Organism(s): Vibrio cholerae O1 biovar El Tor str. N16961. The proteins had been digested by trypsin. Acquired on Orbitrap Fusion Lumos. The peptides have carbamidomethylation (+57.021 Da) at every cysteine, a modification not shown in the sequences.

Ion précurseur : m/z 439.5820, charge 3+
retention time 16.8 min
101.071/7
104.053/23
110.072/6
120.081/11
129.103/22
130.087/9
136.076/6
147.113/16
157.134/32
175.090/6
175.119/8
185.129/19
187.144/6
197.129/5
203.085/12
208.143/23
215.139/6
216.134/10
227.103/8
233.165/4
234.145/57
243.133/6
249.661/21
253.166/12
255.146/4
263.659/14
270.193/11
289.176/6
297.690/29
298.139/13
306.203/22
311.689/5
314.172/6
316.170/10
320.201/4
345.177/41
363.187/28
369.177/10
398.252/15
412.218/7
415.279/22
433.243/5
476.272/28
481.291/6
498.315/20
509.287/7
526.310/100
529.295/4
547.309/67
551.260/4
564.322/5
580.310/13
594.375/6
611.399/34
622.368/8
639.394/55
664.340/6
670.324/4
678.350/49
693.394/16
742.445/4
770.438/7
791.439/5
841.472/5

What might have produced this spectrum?
LRQQLMAIESK - confident, 99%

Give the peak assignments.
101.071 → Imm-Q
104.053 → Imm-M
129.103 → y(1)-H2O+
130.087 → y(1)-NH3+
147.113 → y(1)+
157.134 → int AI-CO
175.090 → int MA-CO
185.129 → int AI
203.085 → int MA
215.139 → int IE-CO
216.134 → y(2)-H2O+
234.145 → y(2)+
243.133 → int IE
253.166 → b(2)-NH3+
255.146 → b(4)-NH3++
263.659 → b(4)++
270.193 → b(2)+
311.689 → b(5)-NH3++
314.172 → int AIE
316.170 → int LMA
320.201 → b(5)++
345.177 → y(3)-H2O+
363.187 → y(3)+
398.252 → b(3)+
476.272 → y(4)+
498.315 → a(4)+
509.287 → b(4)-NH3+
526.310 → b(4)+
529.295 → y(5)-H2O+
547.309 → y(5)+
611.399 → a(5)+
622.368 → b(5)-NH3+
639.394 → b(5)+
678.350 → y(6)+
742.445 → a(6)+
770.438 → b(6)+
791.439 → y(7)+
841.472 → b(7)+